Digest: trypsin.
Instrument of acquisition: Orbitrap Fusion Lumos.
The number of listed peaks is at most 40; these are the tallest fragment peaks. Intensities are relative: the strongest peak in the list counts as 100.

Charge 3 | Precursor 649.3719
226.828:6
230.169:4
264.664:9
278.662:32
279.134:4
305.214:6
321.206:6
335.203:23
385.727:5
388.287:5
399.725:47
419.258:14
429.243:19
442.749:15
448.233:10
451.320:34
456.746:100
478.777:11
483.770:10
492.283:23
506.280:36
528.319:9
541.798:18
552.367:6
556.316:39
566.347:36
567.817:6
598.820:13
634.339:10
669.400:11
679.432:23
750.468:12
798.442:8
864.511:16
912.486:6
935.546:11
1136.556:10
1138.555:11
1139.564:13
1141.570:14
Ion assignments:
y1 451.320
y2 566.347
y3 679.432
y4 750.468
y5 864.511
y6 935.546
b1 419.258
b2 556.316
b2++ 278.662
b3 669.400
b3++ 335.203
b4 798.442
b4++ 399.725
b5 912.486
b5++ 456.746
b6++ 506.280
b7++ 541.798
b8++ 598.820
b9++ 634.339
b5-NH3++ 448.233
a2 528.319
tag ion 305.214
Likeliest peptide: [+304.2071]-NHLENVANALDK[+304.2071] (99%)
Molecular formula: C72[13C]14H142N20[15N]4O26 | Calculated mass: 1945.0878 Da | Error: +3.1 ppm | Share of listed intensity explained: 74% | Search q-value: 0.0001 | Order not fixed by the main ion series: none